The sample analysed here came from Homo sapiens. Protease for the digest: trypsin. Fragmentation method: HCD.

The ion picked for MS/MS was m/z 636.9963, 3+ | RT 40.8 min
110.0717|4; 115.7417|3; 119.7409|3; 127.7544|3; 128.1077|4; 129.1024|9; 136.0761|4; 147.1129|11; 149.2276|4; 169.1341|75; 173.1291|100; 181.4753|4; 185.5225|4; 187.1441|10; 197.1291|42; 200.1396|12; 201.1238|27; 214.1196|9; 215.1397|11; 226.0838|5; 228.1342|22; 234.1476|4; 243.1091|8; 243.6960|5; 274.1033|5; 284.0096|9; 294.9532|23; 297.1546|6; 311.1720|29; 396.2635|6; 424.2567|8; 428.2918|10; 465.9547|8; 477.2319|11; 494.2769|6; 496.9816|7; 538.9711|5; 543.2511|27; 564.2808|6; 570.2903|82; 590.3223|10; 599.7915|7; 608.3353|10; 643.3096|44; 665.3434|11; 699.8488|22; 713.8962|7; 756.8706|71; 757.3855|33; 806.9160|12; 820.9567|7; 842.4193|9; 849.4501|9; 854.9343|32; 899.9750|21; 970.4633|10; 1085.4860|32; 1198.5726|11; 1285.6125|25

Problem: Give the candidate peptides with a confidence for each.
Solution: TVPVNLSLN(deam)QDHLENSK [high]

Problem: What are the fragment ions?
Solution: [(110.0717, "imm(H)"), (129.1024, "y1-H2O"), (147.1129, "y1"), (169.1341, "VP-CO internal"), (173.1291, "a2"), (197.1291, "VP internal"), (200.1396, "NL-CO internal"), (201.1238, "b2"), (214.1196, "VN internal"), (228.1342, "NL internal"), (234.1476, "y2"), (311.1720, "PVN internal"), (424.2567, "PVNL internal"), (477.2319, "y4"), (543.2511, "y9^2+"), (570.2903, "y15^3+"), (590.3223, "y5"), (599.7915, "y10^2+"), (643.3096, "y11^2+"), (699.8488, "y12^2+"), (756.8706, "y13^2+"), (854.9343, "y15^2+"), (970.4633, "y8"), (1085.4860, "y9"), (1198.5726, "y10"), (1285.6125, "y11")]